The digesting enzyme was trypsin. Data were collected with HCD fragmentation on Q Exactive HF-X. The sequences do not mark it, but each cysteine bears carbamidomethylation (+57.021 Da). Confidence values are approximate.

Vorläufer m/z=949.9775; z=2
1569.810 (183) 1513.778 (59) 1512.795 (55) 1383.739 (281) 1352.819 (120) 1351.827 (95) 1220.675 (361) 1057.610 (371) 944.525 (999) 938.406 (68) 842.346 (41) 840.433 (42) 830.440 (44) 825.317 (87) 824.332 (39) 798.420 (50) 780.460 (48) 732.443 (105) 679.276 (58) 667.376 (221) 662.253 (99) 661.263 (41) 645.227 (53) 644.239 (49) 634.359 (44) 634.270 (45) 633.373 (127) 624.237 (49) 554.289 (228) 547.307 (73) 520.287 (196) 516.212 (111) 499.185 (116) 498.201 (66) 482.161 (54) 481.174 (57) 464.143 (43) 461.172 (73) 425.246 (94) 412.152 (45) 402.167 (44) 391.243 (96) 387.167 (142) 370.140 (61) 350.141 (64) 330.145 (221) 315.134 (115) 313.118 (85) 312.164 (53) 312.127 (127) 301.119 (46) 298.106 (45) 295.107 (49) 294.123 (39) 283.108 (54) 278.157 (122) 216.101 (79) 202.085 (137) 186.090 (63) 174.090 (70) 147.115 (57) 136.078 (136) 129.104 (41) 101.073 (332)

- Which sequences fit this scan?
  NSQGEYYLPDVIEIMK (very strong, 99%)

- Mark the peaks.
  147.115 = y1, 278.157 = y2, 391.243 = y3, 520.287 = y4, 633.373 = y5, 732.443 = y6, 944.525 = y8, 1057.610 = y9, 1220.675 = y10, 1383.739 = y11, 1512.795 = y12, 1569.810 = y13, 202.085 = b2, 330.145 = b3, 387.167 = b4, 516.212 = b5, 679.276 = b6, 842.346 = b7, 129.104 = y1-H2O, 830.440 = y7-NH3, 840.433 = y14-H2O(2+), 313.118 = b3-NH3, 370.140 = b4-NH3, 498.201 = b5-H2O, 499.185 = b5-NH3, 661.263 = b6-H2O, 662.253 = b6-NH3, 824.332 = b7-H2O, 825.317 = b7-NH3, 938.406 = b8-NH3, 174.090 = a2, 186.090 = int(QG), 216.101 = int(SQ), 315.134 = int(QGE), 350.141 = int(GEY), 402.167 = int(SQGE), 425.246 = int(LPDV), 554.289 = int(PDVIE), 667.376 = int(PDVIEI), 101.073 = imm(Q), 136.078 = imm(Y)

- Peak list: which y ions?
  y1, y2, y3, y4, y5, y6, y8, y9, y10, y11, y12 and y13.